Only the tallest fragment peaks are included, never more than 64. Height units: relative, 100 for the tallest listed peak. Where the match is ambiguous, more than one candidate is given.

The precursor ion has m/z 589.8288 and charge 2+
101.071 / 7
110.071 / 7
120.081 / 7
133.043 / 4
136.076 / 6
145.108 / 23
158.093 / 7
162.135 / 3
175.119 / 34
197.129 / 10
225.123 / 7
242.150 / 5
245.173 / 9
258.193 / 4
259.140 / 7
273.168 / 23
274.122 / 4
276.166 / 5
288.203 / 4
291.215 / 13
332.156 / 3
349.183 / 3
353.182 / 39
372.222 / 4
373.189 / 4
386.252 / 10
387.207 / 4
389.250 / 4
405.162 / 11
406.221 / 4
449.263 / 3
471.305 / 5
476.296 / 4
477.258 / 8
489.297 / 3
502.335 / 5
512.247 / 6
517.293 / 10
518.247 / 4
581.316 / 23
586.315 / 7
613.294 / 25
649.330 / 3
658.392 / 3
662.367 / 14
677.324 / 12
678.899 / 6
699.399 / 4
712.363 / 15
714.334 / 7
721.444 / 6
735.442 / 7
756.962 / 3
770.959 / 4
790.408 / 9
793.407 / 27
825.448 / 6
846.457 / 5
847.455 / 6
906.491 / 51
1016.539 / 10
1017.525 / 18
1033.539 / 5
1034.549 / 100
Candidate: [iTRAQ4plex]-QLMC[Carbamidomethyl]LLTR (0.99)
Modifications: an iTRAQ 4-plex tag on the N-terminus and carbamidomethylation on C4 | Calculated mass: 1177.6433 Da | Precursor mass error: -0.2 ppm | Share of listed intensity explained: 45% | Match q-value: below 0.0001 | Neutral mass: 1177.643 Da | Residues whose order the peaks leave open: none
Fragment ions: 906.491 (y7), 175.119 (y1), 793.407 (y6), 145.108 (whole tag), 581.316 (prec-17^2+), 273.168 (b1), 662.367 (y5), 677.324 (b4), 405.162 (internal-LMC[Carbamidomethyl]), 517.293 (b3), 386.252 (b2), 790.408 (b5), 245.173 (a1), 101.071 (imm. Q), 158.093 (y1-17), 259.140 (y2-17), 502.335 (y4), 276.166 (y2), 133.043 (imm. C(cam)), 389.250 (y3), 372.222 (y3-17), 518.247 (internal-LMC[Carbamidomethyl]L), 387.207 (internal-C[Carbamidomethyl]LL), 649.330 (a4), 489.297 (a3)

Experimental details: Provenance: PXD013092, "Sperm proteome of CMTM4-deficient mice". Derived from Mus musculus. Recorded for this sample: material: sperm; itraq mix: Cmtm4 knockout and wild type. Proteins were subjected to digestion with trypsin. The experiment used Q Exactive as its mass spectrometer.